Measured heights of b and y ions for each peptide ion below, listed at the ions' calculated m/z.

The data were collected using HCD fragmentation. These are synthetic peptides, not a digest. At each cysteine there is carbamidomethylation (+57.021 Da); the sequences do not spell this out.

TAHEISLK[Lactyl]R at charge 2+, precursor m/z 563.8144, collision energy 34
173.09 3 b2
175.12 28 y1
310.15 37 b3
375.24 5 y2
439.19 20 b4
477.77 97 y7^2+
488.32 7 y3
513.29 10 y8^2+
552.28 5 b5
575.35 41 y4
639.31 2 b6
688.44 79 y5
817.48 100 y6
954.54 17 y7

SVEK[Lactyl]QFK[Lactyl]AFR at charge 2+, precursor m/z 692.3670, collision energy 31
175.12 67 y1
187.11 70 b2
316.15 21 b3
322.19 42 y2
370.71 1 y5^2+
393.22 66 y3
396.20 2 b6^2+
434.74 3 y6^2+
516.27 9 b4
534.80 8 y7^2+
593.34 53 y4
644.32 6 b5
740.41 80 y5
791.39 4 b6
868.47 100 y6
991.51 1 b7
1068.58 56 y7
1197.63 63 y8

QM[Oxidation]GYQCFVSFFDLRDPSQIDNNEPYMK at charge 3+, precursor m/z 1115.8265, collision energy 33
147.11 20 y1
276.10 13 b2
278.15 40 y2
333.12 6 b3
441.22 9 y3
496.19 11 b4
538.27 100 y4
624.24 6 b5
667.31 6 y5
781.35 4 y6
895.40 18 y7
910.44 24 y15^2+
1010.42 13 y8
1115.02 5 y18^2+
1158.53 23 y19^2+
1208.07 9 y20^2+
1251.57 5 y10
1281.60 5 y21^2+
1435.65 13 y12

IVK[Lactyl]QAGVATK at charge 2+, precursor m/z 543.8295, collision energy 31
147.11 29 y1
213.16 24 b2
248.16 15 y2
319.20 21 y3
413.28 25 b3
418.27 6 y4
437.75 38 y8^2+
475.29 17 y5
487.29 13 y9^2+
546.32 32 y6
669.39 2 b6
674.38 45 y7
768.46 4 b7
839.50 1 b8
874.50 100 y8
973.57 16 y9

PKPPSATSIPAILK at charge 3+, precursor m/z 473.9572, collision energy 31
147.11 48 y1
187.14 8 y3^2+
226.15 12 b2
254.15 4 b5^2+
260.20 17 y2
271.19 28 y5^2+
289.67 2 b6^2+
327.73 1 y6^2+
340.19 7 b7^2+
373.28 3 y3
383.71 6 b8^2+
421.77 1 y8^2+
444.32 5 y4
541.37 100 y5
549.33 4 y11^2+
578.33 10 b6
597.86 5 y12^2+
637.38 1 b13^2+
654.45 11 y6
661.91 5 y13^2+
679.38 3 b7
741.49 18 y7
766.41 15 b8
842.53 9 y8
1000.60 1 y10
1097.66 1 y11
1160.67 1 b12

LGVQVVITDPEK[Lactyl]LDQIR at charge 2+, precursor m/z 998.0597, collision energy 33
171.11 3 b2
175.12 5 y1
270.18 9 b3
288.20 2 y2
398.24 18 b4
416.26 15 y3
497.31 18 b5
531.29 4 y4
535.80 1 y8^2+
596.38 8 b6
644.37 3 y5
709.46 2 b7
844.49 7 y6
973.53 1 y7
1070.58 100 y8
1151.63 1 b11
1185.61 12 y9
1286.66 33 y10
1399.74 35 y11
1498.81 29 y12
1597.88 9 y13

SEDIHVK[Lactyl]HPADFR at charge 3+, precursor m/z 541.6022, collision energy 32
175.12 39 y1
217.08 32 b2
219.11 6 y3^2+
303.16 51 y5^2+
322.19 100 y2
332.11 31 b3
371.69 15 y6^2+
437.21 22 y3
441.22 4 b7^2+
445.19 2 b4
471.74 2 y7^2+
508.25 11 y4
509.75 20 b8^2+
521.28 5 y8^2+
582.25 12 b5
589.81 47 y9^2+
593.80 4 b10^2+
605.30 75 y5
651.31 18 b11^2+
681.32 14 b6
703.86 14 y11^2+
742.36 24 y6
881.44 5 b7
942.48 19 y7
1018.50 4 b8
1041.55 4 y8

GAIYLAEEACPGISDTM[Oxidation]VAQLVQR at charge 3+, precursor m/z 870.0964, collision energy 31
129.07 11 b2
175.12 70 y1
242.15 99 b3
303.18 49 y2
402.25 52 y3
405.21 45 b4
480.77 3 y8^2+
515.33 41 y4
518.30 23 b5
531.29 53 y9^2+
589.33 29 b6
632.32 38 y11^2+
643.39 42 y5
714.43 100 y6
718.38 16 b7
765.90 49 y14^2+
813.49 25 y7
847.42 19 b8
881.43 6 y16^2+
918.46 20 b9
960.53 14 y8
1010.48 3 y18^2+
1046.00 7 y19^2+
1061.58 28 y9
1175.54 4 b11
1176.60 13 y10
1263.64 31 y11
1376.72 8 y12
1530.79 30 y14
1648.75 1 b16

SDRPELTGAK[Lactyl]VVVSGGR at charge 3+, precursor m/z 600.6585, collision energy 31
175.12 9 y1
203.07 1 b2
232.14 2 y2
238.13 2 y5^2+
287.67 2 y6^2+
289.16 16 y3
337.20 1 y7^2+
349.68 1 b6^2+
359.17 13 b3
376.19 49 y4
400.20 2 b7^2+
428.71 1 b8^2+
437.26 4 y8^2+
464.23 3 b9^2+
472.78 1 y9^2+
475.26 78 y5
564.29 33 b10^2+
574.33 100 y6
585.26 5 b5
613.82 10 b11^2+
663.36 3 b12^2+
673.40 63 y7
698.35 9 b6
712.89 2 b13^2+
784.92 1 b15^2+
799.39 6 b7
799.45 1 y15^2+
856.42 9 b8
873.52 11 y8
927.45 26 b9
1001.57 4 y10
1102.62 1 y11
1127.57 34 b10
1215.71 1 y12
1226.64 16 b11
1325.71 2 b12